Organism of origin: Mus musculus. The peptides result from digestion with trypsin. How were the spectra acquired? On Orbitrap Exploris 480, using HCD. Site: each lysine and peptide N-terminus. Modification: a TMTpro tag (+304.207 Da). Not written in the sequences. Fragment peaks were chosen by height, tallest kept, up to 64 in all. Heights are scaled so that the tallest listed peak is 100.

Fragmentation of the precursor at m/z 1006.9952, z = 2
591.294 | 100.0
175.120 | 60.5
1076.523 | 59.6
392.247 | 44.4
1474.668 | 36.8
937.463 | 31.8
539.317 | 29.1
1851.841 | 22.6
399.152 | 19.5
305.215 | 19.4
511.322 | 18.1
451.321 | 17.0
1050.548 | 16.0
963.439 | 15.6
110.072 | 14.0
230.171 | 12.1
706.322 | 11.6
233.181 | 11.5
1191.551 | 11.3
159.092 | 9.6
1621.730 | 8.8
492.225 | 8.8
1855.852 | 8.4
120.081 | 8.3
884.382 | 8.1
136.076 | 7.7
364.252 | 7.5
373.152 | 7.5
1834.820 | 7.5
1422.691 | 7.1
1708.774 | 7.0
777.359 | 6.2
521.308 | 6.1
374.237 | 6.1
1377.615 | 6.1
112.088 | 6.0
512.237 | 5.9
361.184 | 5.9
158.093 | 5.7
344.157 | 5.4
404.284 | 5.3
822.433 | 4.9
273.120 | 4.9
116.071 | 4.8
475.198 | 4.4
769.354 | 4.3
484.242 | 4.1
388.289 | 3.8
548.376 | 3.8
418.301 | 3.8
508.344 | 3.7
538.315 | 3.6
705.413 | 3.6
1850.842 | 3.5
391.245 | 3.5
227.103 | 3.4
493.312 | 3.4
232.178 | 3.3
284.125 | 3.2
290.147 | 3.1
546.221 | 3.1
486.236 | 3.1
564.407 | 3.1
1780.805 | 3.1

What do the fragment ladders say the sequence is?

Precursor record: m/z 1006.9952 | charge 2+ | neutral mass 2011.976 Da.

y ions in order from the C-terminus, measured from water plus a proton (19.018):
y1 175.120: +156.102 = R
y2 290.147: +115.027 = D
y3 361.184: +71.037 = A
y4 492.225: +131.041 = M
y5 591.294: +99.069 = V
y6 706.322: +115.028 = D
y7 777.359: +71.037 = A
y8 963.439: +186.080 = W
y9 1076.523: +113.084 = L/I
y10 1191.551: +115.028 = D
y(n) 1377.615: +186.064 = a mass that would fit W, or A + D, or E + G
y(n) 1474.668: +97.053 = P
y(n) 1621.730: +147.062 = F
Going from the last y ion to the whole peptide (MH+): 391.25 = S with the terminal +304.21

b series | from N-terminus | start H+ (1.007):
b1 392.247: +391.240 = S with the terminal +304.21
b2 539.317: +147.070 = F
b(n) 822.433: +283.116 = a mass that would fit P + W
b(n) 937.463: +115.030 = D
b(n) 1050.548: +113.085 = L/I
b(n) 1422.691: +372.143 = a mass that would fit W + W

These steps get as far as SFP[gap 186.064]DLWADVMADR, leaving the gaps open. Each L may be isoleucine.

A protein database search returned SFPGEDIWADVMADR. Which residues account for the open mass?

Gap 186.064 -> GE (186.064)
Total: 2011.963 Da calculated, 2011.976 Da from the precursor.

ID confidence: high, 99%
Assignments: imm(R-NH3) = 112.088 | imm(F) = 120.081 | y1-NH3+ = 158.093 | imm(W) = 159.092 | y1+ = 175.120 | y2-NH3+ = 273.120 | PGE internal = 284.125 | y2+ = 290.147 | cleaved tag = 305.215 | y3-NH3+ = 344.157 | y3+ = 361.184 | a1+ = 364.252 | WAD internal = 373.152 | b1+ = 392.247 | PGED internal = 399.152 | y4-NH3+ = 475.198 | DIWA internal = 486.236 | y4+ = 492.225 | a2+ = 511.322 | PGEDI internal = 512.237 | b2-H2O+ = 521.308 | b2+ = 539.317 | y5+ = 591.294 | y6+ = 706.322 | y7+ = 777.359 | b5+ = 822.433 | b6+ = 937.463 | y8+ = 963.439 | b7+ = 1050.548 | y9+ = 1076.523 | y10+ = 1191.551 | y12+ = 1377.615 | b10+ = 1422.691 | y13+ = 1474.668 | y14+ = 1621.730